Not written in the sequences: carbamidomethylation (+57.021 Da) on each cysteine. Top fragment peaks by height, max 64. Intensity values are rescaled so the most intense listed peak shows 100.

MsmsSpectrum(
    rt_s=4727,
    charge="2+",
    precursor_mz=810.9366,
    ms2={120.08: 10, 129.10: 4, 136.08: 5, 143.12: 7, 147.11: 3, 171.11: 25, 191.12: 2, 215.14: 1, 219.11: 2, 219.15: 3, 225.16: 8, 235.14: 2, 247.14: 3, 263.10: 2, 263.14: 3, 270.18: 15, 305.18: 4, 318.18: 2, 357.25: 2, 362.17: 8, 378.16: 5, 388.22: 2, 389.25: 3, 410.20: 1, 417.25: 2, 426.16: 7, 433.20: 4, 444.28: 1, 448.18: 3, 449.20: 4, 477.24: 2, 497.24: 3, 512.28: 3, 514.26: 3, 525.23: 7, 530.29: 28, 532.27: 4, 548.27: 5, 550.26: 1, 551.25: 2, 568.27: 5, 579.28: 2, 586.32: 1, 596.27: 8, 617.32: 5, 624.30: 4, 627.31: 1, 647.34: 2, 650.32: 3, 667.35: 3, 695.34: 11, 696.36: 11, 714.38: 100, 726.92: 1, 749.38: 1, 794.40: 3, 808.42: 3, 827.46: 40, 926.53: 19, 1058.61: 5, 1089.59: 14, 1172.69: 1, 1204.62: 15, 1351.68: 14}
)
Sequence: VAVFDYVIPSPQGTK
How sure: high
Alternatives: none in contention
PTMs: none | Chemical formula: C76H117N17O22 | Monoisotopic mass: 1619.8559 Da | Precursor error: +1.7 ppm | Share of listed intensity explained: 83% | Measured neutral mass: 1619.859 Da | Order not fixed by the main ion series: V1-A2, P11-Q12, G13-T14
Ions assigned:
y1	147.11
y3	305.18
y5	530.29
y6	617.32
y7	714.38
y8	827.46
y9	926.53
y10	1089.59
y11	1204.62
y12	1351.68
b2	171.11
b3	270.18
b4	417.25
b5	532.27
b6	695.34
b7	794.40
y1-H2O	129.10
y5-H2O	512.28
y7-H2O	696.36
b5-H2O	514.26
a2	143.12
a4	389.25
internal-VF-CO	219.15
internal-YV-CO	235.14
internal-VF	247.14
internal-FD	263.10
internal-YV	263.14
internal-AVF	318.18
internal-VFD	362.17
internal-DYV	378.16
internal-PSPQ	410.20
internal-FDY	426.16
internal-VFDY	525.23
internal-PSPQGT	568.27
F immonium	120.08
Y immonium	136.08

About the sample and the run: The origin of the sample is Nasonia vitripennis. Enzymatic digestion was performed using trypsin. Note that the instrument was Q Exactive HF.